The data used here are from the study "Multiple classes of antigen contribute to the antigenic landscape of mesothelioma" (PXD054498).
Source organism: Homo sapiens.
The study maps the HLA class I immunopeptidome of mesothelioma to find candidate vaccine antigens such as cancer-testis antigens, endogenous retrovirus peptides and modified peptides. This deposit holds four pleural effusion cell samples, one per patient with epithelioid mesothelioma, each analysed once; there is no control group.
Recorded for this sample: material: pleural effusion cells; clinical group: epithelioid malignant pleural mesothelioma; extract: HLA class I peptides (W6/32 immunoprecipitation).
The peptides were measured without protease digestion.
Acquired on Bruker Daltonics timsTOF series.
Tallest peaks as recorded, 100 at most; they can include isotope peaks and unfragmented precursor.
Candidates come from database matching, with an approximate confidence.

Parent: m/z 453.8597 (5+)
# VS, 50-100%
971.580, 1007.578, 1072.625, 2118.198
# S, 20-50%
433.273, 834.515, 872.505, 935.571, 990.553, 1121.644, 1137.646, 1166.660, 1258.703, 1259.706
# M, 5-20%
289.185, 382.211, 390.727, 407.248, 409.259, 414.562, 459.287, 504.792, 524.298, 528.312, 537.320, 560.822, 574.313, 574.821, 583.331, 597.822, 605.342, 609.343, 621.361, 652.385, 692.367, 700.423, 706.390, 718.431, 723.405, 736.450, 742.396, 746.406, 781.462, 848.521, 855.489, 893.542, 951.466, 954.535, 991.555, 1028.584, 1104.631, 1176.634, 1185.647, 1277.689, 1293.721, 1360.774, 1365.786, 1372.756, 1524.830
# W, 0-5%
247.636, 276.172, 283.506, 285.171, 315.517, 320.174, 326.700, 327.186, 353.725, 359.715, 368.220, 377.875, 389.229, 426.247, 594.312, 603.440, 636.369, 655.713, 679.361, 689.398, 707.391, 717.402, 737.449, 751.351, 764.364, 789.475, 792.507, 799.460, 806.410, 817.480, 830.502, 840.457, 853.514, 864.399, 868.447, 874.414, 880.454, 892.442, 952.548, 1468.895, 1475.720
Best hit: KRNPRQINWTVLYRRKH
Estimated probability: 0.99
Not ruled out: none
Formula: C101H165N37O23
Monoisotopic mass: 2264.2879 Da
Error: -11.4 ppm
Backbone bonds with an ion: 8 of 16
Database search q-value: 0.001
Source protein: Large ribosomal subunit protein eL24 (RPL24, P83731)
Precursor neutral mass: 2264.262 Da
Order taken from the database: K1-R5, L12-R14, R15-H17
Fragment annotation: 320.174 is internal-YR | 326.700 is b5++ | 382.211 is b3-NH3 | 390.727 is b6++ | 524.298 is internal-RNPR | 528.312 is y8-NH3++ | 609.343 is b14+++ | 652.385 is b5 | 742.396 is y5-NH3 | 855.489 is y6-NH3 | 872.505 is y6 | 893.542 is b7 | 954.535 is y7-NH3 | 971.580 is y7 | 990.553 is b8-NH3 | 991.555 is b8-NH3 iso1 | 1007.578 is b8 | 1072.625 is y8 | 1176.634 is b9-NH3 | 1258.703 is y9 | 1259.706 is y9 iso1 | 1277.689 is b10-NH3 | 1372.756 is y10